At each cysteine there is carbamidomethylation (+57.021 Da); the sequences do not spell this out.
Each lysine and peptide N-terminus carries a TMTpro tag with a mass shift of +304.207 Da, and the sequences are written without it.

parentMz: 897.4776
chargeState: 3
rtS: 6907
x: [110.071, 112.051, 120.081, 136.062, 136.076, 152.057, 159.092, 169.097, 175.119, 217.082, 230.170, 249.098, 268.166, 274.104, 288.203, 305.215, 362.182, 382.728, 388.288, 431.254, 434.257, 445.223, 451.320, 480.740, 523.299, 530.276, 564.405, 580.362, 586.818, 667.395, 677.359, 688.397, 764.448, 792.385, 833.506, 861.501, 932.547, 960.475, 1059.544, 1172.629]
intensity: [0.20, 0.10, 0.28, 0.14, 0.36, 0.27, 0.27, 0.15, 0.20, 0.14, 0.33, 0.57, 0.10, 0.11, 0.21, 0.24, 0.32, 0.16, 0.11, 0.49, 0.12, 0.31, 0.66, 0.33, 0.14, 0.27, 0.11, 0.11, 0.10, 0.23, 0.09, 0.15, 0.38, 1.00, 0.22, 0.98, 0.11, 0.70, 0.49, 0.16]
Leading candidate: EGWDPAVLASEGLEAPPSEK
Confidence in the match: secure
Molecular formula: C108[13C]14H190N24[15N]4O39
Calculated monoisotopic mass: 2689.4096 Da
Cleavages seen: 11 of 19
Protein: Nestin (NES, P48681)
Organism: Homo sapiens
Observed mass: 2689.411 Da
Assigned peaks:
- b4, 792.385
- y5, 861.501
- b6, 960.475
- y1, 451.320
- y5^2+, 431.254
- b7, 1059.544
- y4, 764.448
- imm W, 159.092
- intact tag, 305.215
- y3, 667.395
- y4^2+, 382.728
- b8, 1172.629
- int(PA), 169.097
- int(SE), 217.082
- b1, 434.257
- y2, 580.362
- int(SEG), 274.104
- int(PAV), 268.166
- b3, 677.359

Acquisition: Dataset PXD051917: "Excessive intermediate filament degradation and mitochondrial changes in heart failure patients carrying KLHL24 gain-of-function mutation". The sample comes from Homo sapiens. Protein cleavage by trypsin. Precursors were fragmented using HCD; instrument: Orbitrap Exploris 480.